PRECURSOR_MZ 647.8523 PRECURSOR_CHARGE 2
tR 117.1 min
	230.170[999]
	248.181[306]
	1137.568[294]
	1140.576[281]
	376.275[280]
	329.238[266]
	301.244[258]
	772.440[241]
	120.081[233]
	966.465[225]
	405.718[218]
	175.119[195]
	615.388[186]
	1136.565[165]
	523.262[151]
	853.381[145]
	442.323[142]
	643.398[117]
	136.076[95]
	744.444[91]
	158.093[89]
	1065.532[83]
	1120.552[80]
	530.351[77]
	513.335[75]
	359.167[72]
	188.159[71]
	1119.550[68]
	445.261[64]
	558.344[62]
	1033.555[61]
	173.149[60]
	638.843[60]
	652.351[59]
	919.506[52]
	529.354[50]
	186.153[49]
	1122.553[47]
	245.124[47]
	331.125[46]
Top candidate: [+229.1629]-VISNEFNSR
ID confidence: 99%
Other candidates: nothing close
PTMs: a TMT 6/10/11-plex tag on the N-terminus
Chemical formula: C53[13C]4H92N15[15N]O18
Error: +1.6 ppm
Backbone bonds with an ion: 8 of 8
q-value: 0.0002
Source protein: Ubiquitin-protein ligase E3A (UBE3A, Q05086)
Position in protein: 351-359
Protein's organism: Homo sapiens
Neutral mass: 1293.690 Da
Order not fixed by the main ion series: none
Peak annotations: 120.081 -> imm F, 158.093 -> y1-NH3, 175.119 -> y1, 230.170 -> tag ion, 245.124 -> y2-NH3, 301.244 -> a1, 329.238 -> b1, 331.125 -> SNE internal, 359.167 -> y3-NH3, 442.323 -> b2, 523.262 -> y4, 529.354 -> b3, 638.843 -> prec-H2O++, 643.398 -> b4, 744.444 -> a5, 772.440 -> b5, 853.381 -> y7, 919.506 -> b6, 966.465 -> y8, 1033.555 -> b7

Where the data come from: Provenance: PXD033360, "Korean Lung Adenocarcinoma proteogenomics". Material from Homo sapiens was analysed. Recorded for this sample: material: lung tissue; clinical group: never-smoker lung adenocarcinoma without EGFR or ALK alteration; extract: tryptic peptides, high-pH reversed-phase fraction, global proteome; fraction: 19. Proteolysis was carried out with trypsin. The fragmentation method was HCD, and the measurements were made on Q Exactive.